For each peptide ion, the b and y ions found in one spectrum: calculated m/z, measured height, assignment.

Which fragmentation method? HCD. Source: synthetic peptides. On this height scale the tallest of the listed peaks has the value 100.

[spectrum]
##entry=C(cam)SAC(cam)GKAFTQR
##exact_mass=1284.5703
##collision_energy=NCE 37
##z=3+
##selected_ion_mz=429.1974
|| MZ || INTENSITY || Ion ||
|| 175.119 || 54 || y(1)+ ||
|| 248.070 || 7 || b(2)+ ||
|| 303.178 || 14 || y(2)+ ||
|| 319.107 || 11 || b(3)+ ||
|| 375.716 || 7 || y(6)++ ||
|| 404.225 || 50 || y(3)+ ||
|| 484.243 || 27 || y(8)++ ||
|| 519.761 || 7 || y(9)++ ||
|| 551.294 || 56 || y(4)+ ||
|| 563.277 || 6 || y(10)++ ||
|| 622.331 || 100 || y(5)+ ||
|| 750.426 || 12 || y(6)+ ||
|| 807.447 || 42 || y(7)+ ||
|| 967.478 || 10 || y(8)+ ||

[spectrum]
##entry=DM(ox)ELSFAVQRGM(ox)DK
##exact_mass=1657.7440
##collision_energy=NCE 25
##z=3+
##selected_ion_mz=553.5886
|| MZ || INTENSITY || Ion ||
|| 147.113 || 2 || y(1)+ ||
|| 263.070 || 26 || b(2)+ ||
|| 392.112 || 17 || b(3)+ ||
|| 425.216 || 2 || y(7)++ ||
|| 460.735 || 5 || y(8)++ ||
|| 505.196 || 4 || b(4)+ ||
|| 534.269 || 14 || y(9)++ ||
|| 577.785 || 66 || y(10)++ ||
|| 634.327 || 56 || y(11)++ ||
|| 698.848 || 100 || y(12)++ ||
|| 750.356 || 1 || y(6)+ ||
|| 772.366 || 1 || y(13)++ ||

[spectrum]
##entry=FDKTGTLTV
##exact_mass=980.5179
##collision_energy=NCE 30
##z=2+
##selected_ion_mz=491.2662
|| MZ || INTENSITY || Ion ||
|| 118.086 || 60 || y(1)+ ||
|| 219.134 || 100 || y(2)+ ||
|| 263.103 || 16 || b(2)+ ||
|| 382.203 || 6 || b(7)++ ||
|| 391.198 || 4 || b(3)+ ||
|| 432.727 || 22 || b(8)++ ||
|| 492.245 || 9 || b(4)+ ||
|| 591.335 || 6 || y(6)+ ||
|| 650.314 || 18 || b(6)+ ||
|| 719.430 || 22 || y(7)+ ||
|| 763.398 || 52 || b(7)+ ||
|| 834.457 || 22 || y(8)+ ||
|| 864.446 || 19 || b(8)+ ||

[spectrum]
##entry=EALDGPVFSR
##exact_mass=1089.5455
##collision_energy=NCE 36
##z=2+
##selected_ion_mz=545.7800
|| MZ || INTENSITY || Ion ||
|| 175.119 || 10 || y(1)+ ||
|| 201.087 || 24 || b(2)+ ||
|| 262.151 || 13 || y(2)+ ||
|| 303.174 || 7 || y(5)++ ||
|| 409.219 || 30 || y(3)+ ||
|| 508.288 || 10 || y(4)+ ||
|| 605.341 || 32 || y(5)+ ||
|| 662.362 || 100 || y(6)+ ||
|| 777.389 || 56 || y(7)+ ||
|| 890.473 || 17 || y(8)+ ||
|| 961.510 || 2 || y(9)+ ||

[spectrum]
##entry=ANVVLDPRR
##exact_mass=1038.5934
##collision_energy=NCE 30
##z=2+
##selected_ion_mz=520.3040
|| MZ || INTENSITY || Ion ||
|| 175.119 || 18 || y(1)+ ||
|| 186.087 || 34 || b(2)+ ||
|| 285.156 || 38 || b(3)+ ||
|| 378.230 || 5 || y(6)++ ||
|| 384.224 || 21 || b(4)+ ||
|| 427.764 || 12 || y(7)++ ||
|| 428.273 || 100 || y(3)+ ||
|| 484.785 || 9 || y(8)++ ||
|| 497.308 || 6 || b(5)+ ||
|| 543.300 || 7 || y(4)+ ||
|| 612.335 || 14 || b(6)+ ||
|| 656.384 || 13 || y(5)+ ||
|| 755.452 || 9 || y(6)+ ||
|| 865.489 || 7 || b(8)+ ||

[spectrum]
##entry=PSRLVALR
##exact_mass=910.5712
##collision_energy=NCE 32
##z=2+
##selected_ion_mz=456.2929
|| MZ || INTENSITY || Ion ||
|| 175.119 || 77 || y(1)+ ||
|| 185.092 || 4 || b(2)+ ||
|| 277.176 || 1 || b(5)++ ||
|| 288.203 || 27 || y(2)+ ||
|| 312.695 || 3 || b(6)++ ||
|| 341.193 || 6 || b(3)+ ||
|| 359.240 || 5 || y(3)+ ||
|| 364.250 || 6 || y(6)++ ||
|| 369.237 || 2 || b(7)++ ||
|| 407.767 || 6 || y(7)++ ||
|| 458.309 || 100 || y(4)+ ||
|| 571.393 || 20 || y(5)+ ||
|| 624.383 || 23 || b(6)+ ||
|| 737.467 || 19 || b(7)+ ||

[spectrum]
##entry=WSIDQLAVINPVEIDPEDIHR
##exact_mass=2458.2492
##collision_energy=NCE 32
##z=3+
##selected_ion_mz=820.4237
|| MZ || INTENSITY || Ion ||
|| 175.119 || 15 || y(1)+ ||
|| 274.119 || 9 || b(2)+ ||
|| 312.178 || 6 || y(2)+ ||
|| 383.696 || 16 || y(6)++ ||
|| 425.262 || 12 || y(3)+ ||
|| 441.209 || 5 || y(7)++ ||
|| 502.230 || 5 || b(4)+ ||
|| 540.289 || 10 || y(4)+ ||
|| 630.288 || 4 || b(5)+ ||
|| 660.333 || 15 || y(11)++ ||
|| 669.331 || 3 || y(5)+ ||
|| 717.355 || 4 || y(12)++ ||
|| 743.372 || 5 || b(6)+ ||
|| 766.384 || 100 || y(6)+ ||
|| 814.409 || 8 || b(7)+ ||
|| 881.411 || 28 || y(7)+ ||
|| 913.478 || 13 || b(8)+ ||
|| 994.495 || 26 || y(8)+ ||
|| 1026.562 || 6 || b(9)+ ||
|| 1123.538 || 40 || y(9)+ ||
|| 1140.605 || 7 || b(10)+ ||
|| 1319.659 || 25 || y(11)+ ||
|| 1433.702 || 8 || y(12)+ ||
|| 1546.786 || 2 || y(13)+ ||

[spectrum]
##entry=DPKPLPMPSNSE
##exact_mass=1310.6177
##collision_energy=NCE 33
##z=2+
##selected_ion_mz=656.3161
|| MZ || INTENSITY || Ion ||
|| 148.060 || 57 || y(1)+ ||
|| 213.087 || 25 || b(2)+ ||
|| 235.092 || 55 || y(2)+ ||
|| 324.689 || 15 || b(6)++ ||
|| 341.182 || 26 || b(3)+ ||
|| 349.135 || 14 || y(3)+ ||
|| 436.167 || 7 || y(4)+ ||
|| 438.235 || 9 || b(4)+ ||
|| 533.220 || 100 || y(5)+ ||
|| 551.319 || 46 || b(5)+ ||
|| 582.790 || 3 || b(11)++ ||
|| 648.372 || 4 || b(6)+ ||
|| 664.261 || 7 || y(6)+ ||
|| 779.412 || 61 || b(7)+ ||
|| 963.497 || 9 || b(9)+ ||
|| 971.450 || 6 || y(9)+ ||
|| 1077.540 || 7 || b(10)+ ||

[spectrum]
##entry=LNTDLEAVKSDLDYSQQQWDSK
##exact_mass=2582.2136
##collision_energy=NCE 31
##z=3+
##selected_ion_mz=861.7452
|| MZ || INTENSITY || Ion ||
|| 147.113 || 22 || y(1)+ ||
|| 228.134 || 100 || b(2)+ ||
|| 234.145 || 83 || y(2)+ ||
|| 268.129 || 4 || y(4)++ ||
|| 329.182 || 16 || b(3)+ ||
|| 349.172 || 44 || y(3)+ ||
|| 396.188 || 4 || y(6)++ ||
|| 444.209 || 30 || b(4)+ ||
|| 460.217 || 4 || y(7)++ ||
|| 503.733 || 6 || y(8)++ ||
|| 535.251 || 66 || y(4)+ ||
|| 557.293 || 7 || b(5)+ ||
|| 663.310 || 40 || y(5)+ ||
|| 686.336 || 7 || b(6)+ ||
|| 757.373 || 4 || b(7)+ ||
|| 791.368 || 43 || y(6)+ ||
|| 856.441 || 18 || b(8)+ ||
|| 864.397 || 30 || y(14)++ ||
|| 896.934 || 4 || b(16)++ ||
|| 913.931 || 12 || y(15)++ ||
|| 919.427 || 27 || y(7)+ ||
|| 949.450 || 28 || y(16)++ ||
|| 1006.459 || 82 || y(8)+ ||
|| 1013.971 || 39 || y(17)++ ||
|| 1070.513 || 27 || y(18)++ ||
|| 1128.027 || 17 || y(19)++ ||
|| 1169.522 || 48 || y(9)+ ||
|| 1178.551 || 48 || y(20)++ ||
|| 1186.595 || 7 || b(11)+ ||
|| 1235.572 || 20 || y(21)++ ||
|| 1284.549 || 36 || y(10)+ ||
|| 1414.706 || 15 || b(13)+ ||
|| 1512.660 || 9 || y(12)+ ||
|| 1599.692 || 31 || y(13)+ ||
|| 1727.787 || 12 || y(14)+ ||

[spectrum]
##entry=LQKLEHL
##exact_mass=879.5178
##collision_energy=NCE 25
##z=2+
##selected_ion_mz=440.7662
|| MZ || INTENSITY || Ion ||
|| 132.102 || 3 || y(1)+ ||
|| 242.150 || 56 || b(2)+ ||
|| 269.161 || 12 || y(2)+ ||
|| 320.195 || 4 || y(5)++ ||
|| 370.245 || 2 || b(3)+ ||
|| 375.219 || 49 || b(6)++ ||
|| 384.224 || 59 || y(6)++ ||
|| 398.203 || 8 || y(3)+ ||
|| 483.329 || 4 || b(4)+ ||
|| 511.287 || 21 || y(4)+ ||
|| 612.372 || 5 || b(5)+ ||
|| 639.382 || 100 || y(5)+ ||
|| 749.430 || 7 || b(6)+ ||
|| 767.441 || 13 || y(6)+ ||

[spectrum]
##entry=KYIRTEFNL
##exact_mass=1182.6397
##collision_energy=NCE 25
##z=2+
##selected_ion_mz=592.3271
|| MZ || INTENSITY || Ion ||
|| 132.102 || 10 || y(1)+ ||
|| 246.145 || 23 || y(2)+ ||
|| 292.166 || 10 || b(2)+ ||
|| 393.213 || 8 || y(3)+ ||
|| 396.224 || 4 || b(6)++ ||
|| 405.250 || 4 || b(3)+ ||
|| 469.758 || 14 || b(7)++ ||
|| 526.780 || 100 || b(8)++ ||
|| 561.351 || 5 || b(4)+ ||
|| 623.304 || 2 || y(5)+ ||
|| 662.398 || 2 || b(5)+ ||
|| 779.405 || 10 || y(6)+ ||
|| 791.441 || 16 || b(6)+ ||
|| 892.489 || 37 || y(7)+ ||
|| 938.509 || 22 || b(7)+ ||
|| 1052.552 || 10 || b(8)+ ||
|| 1055.552 || 54 || y(8)+ ||

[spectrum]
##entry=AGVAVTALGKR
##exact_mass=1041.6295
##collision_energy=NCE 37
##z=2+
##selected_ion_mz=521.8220
|| MZ || INTENSITY || Ion ||
|| 129.066 || 3 || b(2)+ ||
|| 175.119 || 18 || y(1)+ ||
|| 228.134 || 55 || b(3)+ ||
|| 299.171 || 30 || b(4)+ ||
|| 303.214 || 2 || y(2)+ ||
|| 323.206 || 8 || y(6)++ ||
|| 360.235 || 12 || y(3)+ ||
|| 372.740 || 5 || y(7)++ ||
|| 398.240 || 2 || b(5)+ ||
|| 408.259 || 9 || y(8)++ ||
|| 457.793 || 2 || y(9)++ ||
|| 473.319 || 14 || y(4)+ ||
|| 486.303 || 2 || y(10)++ ||
|| 544.357 || 27 || y(5)+ ||
|| 645.404 || 100 || y(6)+ ||
|| 744.473 || 55 || y(7)+ ||
|| 815.510 || 59 || y(8)+ ||
|| 914.578 || 2 || y(9)+ ||
|| 971.600 || 1 || y(10)+ ||

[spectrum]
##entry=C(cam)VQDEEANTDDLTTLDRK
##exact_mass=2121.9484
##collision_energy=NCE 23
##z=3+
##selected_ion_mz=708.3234
|| MZ || INTENSITY || Ion ||
|| 260.106 || 36 || b(2)+ ||
|| 303.214 || 4 || y(2)+ ||
|| 388.165 || 11 || b(3)+ ||
|| 503.192 || 4 || b(4)+ ||
|| 646.328 || 4 || y(11)++ ||
|| 681.847 || 11 || y(12)++ ||
|| 733.420 || 4 || y(6)+ ||
|| 746.368 || 18 || y(13)++ ||
|| 810.889 || 14 || y(14)++ ||
|| 868.403 || 46 || y(15)++ ||
|| 932.432 || 100 || y(16)++ ||